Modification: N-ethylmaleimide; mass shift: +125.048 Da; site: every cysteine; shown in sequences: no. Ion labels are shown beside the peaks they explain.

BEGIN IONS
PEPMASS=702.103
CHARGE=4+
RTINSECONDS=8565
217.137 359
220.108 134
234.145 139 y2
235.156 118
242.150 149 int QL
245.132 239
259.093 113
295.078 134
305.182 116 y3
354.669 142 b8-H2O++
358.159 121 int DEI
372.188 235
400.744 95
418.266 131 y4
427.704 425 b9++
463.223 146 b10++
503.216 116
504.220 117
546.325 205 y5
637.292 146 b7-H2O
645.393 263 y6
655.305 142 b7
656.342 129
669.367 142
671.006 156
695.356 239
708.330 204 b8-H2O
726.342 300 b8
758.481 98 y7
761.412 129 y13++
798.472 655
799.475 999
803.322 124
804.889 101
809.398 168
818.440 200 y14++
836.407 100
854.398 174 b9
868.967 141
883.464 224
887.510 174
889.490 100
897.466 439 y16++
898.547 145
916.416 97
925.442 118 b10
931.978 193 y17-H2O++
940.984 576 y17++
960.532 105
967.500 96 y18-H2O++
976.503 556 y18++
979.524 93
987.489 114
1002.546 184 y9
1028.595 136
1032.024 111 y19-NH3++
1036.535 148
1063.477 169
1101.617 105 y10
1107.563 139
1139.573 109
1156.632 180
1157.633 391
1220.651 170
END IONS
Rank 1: [+42.0106]-GGGKPESAQASGTNYEKVDEIVQLASK
Confidence: uncertain

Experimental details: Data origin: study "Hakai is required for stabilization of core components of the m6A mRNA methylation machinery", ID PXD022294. The sample analysed here came from Drosophila melanogaster. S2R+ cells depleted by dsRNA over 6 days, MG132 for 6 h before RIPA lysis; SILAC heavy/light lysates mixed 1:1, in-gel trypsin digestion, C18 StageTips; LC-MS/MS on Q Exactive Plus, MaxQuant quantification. Sample details: strain: S2R+; material: cells; genotype: control knockdown (lacZ dsRNA). Digestion protease: trypsin. The measurements used Q Exactive Plus as the mass spectrometer and HCD for fragmentation.